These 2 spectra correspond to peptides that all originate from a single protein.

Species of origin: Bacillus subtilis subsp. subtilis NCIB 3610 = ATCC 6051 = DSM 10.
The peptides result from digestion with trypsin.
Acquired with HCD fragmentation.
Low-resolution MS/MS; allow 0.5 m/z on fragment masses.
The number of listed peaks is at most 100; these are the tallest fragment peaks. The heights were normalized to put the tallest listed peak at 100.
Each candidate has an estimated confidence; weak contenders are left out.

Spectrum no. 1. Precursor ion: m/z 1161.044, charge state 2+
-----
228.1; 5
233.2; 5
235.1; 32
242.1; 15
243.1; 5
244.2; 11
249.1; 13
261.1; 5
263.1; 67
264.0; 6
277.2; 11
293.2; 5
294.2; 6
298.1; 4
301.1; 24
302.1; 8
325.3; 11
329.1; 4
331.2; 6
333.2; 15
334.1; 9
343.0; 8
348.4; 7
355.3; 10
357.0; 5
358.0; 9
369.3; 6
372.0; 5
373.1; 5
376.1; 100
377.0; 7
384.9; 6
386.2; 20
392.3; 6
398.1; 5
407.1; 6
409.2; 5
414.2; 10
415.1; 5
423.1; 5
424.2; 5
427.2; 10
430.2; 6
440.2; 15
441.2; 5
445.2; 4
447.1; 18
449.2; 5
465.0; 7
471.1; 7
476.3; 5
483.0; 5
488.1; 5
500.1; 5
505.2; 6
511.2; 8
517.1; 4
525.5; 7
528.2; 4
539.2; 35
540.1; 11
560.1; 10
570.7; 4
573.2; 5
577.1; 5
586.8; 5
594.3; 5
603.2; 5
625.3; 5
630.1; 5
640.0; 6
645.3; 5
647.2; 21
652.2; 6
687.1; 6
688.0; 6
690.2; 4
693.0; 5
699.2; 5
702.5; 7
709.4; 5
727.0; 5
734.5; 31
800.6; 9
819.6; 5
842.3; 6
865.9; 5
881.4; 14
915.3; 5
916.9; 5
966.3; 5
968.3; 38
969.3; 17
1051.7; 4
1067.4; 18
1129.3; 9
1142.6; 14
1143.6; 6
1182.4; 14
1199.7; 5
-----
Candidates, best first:
1) DFLYIGMGNQDVSFSSLNGEK [99%]
Fragment annotation:
a2 235.1
b2 263.1
y3 333.2
b3-H2O 358.0
b3 376.1
b3 13C 377.0
y4-NH3 430.2
y4 447.1
a4 511.2
b4 539.2
b4 13C 540.1
y5 560.1
y6 647.2
b5 652.2
b6 709.4
y7 734.5
y8 881.4
y9 968.3
y9 13C 969.3
y10 1067.4
y11 1182.4

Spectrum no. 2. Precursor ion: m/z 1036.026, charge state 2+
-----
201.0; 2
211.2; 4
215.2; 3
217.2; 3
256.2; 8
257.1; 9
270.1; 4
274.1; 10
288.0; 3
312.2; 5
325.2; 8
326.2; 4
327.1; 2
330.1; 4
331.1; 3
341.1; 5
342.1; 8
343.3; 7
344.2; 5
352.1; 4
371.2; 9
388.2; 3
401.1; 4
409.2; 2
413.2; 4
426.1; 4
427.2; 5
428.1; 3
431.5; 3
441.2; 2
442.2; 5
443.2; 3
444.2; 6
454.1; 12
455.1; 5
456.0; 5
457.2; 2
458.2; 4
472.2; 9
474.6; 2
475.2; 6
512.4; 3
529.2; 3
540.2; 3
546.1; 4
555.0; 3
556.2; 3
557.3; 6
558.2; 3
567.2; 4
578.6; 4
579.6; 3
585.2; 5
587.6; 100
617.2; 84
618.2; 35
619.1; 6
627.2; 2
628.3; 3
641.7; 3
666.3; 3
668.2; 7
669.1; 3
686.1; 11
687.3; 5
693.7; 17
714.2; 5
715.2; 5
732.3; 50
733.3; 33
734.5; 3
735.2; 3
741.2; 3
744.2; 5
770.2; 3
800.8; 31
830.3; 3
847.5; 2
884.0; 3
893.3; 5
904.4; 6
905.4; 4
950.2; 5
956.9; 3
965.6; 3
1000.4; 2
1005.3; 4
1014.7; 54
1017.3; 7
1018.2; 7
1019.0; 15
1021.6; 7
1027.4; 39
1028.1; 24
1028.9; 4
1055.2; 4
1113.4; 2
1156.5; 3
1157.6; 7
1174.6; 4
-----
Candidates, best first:
1) AALSELTPDRLGDDAASNVR [99%]
Fragment annotation:
b3 256.2
y2-NH3 257.1
y2 274.1
b4-H2O 325.2
y3-NH3 371.2
y3 388.2
a5 444.2
b5-H2O 454.1
b5-H2O 13C 455.1
y4-NH3 458.2
b5 472.2
y4 475.2
y5-NH3 529.2
y5 546.1
a6 557.3
b6-H2O 567.2
b6 585.2
y11²⁺ 587.6
y6 617.2
y6 13C 618.2
b7 686.1
y13²⁺ 693.7
y7 732.3
y15²⁺ 800.8
y8-NH3 830.3
y9 904.4
y10 1017.3
parent-H2O²⁺ 1027.4
y11-NH3 1156.5

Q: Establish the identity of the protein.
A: 4-deoxy-L-threo-5-hexosulose-uronate ketol-isomerase (kduI, P50843).

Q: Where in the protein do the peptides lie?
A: DFLYIGMGNQDVSFSSLNGEK (100-120), AALSELTPDRLGDDAASNVR (139-158).

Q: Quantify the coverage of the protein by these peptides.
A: 41 of the 275 residues, or 15%.